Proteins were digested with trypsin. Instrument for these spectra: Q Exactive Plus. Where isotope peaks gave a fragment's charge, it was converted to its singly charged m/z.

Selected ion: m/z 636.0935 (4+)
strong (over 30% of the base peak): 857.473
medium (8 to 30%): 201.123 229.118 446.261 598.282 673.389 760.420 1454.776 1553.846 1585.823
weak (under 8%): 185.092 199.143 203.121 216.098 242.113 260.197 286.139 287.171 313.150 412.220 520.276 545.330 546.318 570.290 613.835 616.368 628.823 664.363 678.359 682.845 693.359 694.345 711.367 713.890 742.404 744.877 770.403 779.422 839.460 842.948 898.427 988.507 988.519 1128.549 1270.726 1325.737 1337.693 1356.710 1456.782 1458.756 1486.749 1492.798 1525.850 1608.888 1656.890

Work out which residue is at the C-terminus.
Lysine, written K.

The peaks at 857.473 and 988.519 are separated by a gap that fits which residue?
The spacing of 131.046 matches methionine (M), whose residue mass is 131.040.

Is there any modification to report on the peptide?
The answer is no.

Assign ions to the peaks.
260.197 y2; 446.261 y4; 545.330 y5; 616.368 y6; 673.389 y7; 760.420 y8; 857.473 y9; 988.519 y10; 229.118 b2; 1128.549 b10; 628.823 b11^2; 678.359 b12^2; 1454.776 b13; 1553.846 b14; 842.948 b15^2; 742.404 y8-H2O; 839.460 y9-H2O; 1337.693 b12-H2O; 201.123 a2; 1525.850 a14; 185.092 int PS; 199.143 int VV; 216.098 int SGA; 242.113 int PSG; 286.139 int VGE; 287.171 int TGK; 313.150 int PSGA; 412.220 int PSGAV

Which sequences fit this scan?
1. VETGKMRPNDKVVVMPSGAVGEIK	0.99

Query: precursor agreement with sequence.
We calculate m/z 636.0936, so the error is -0.2 ppm.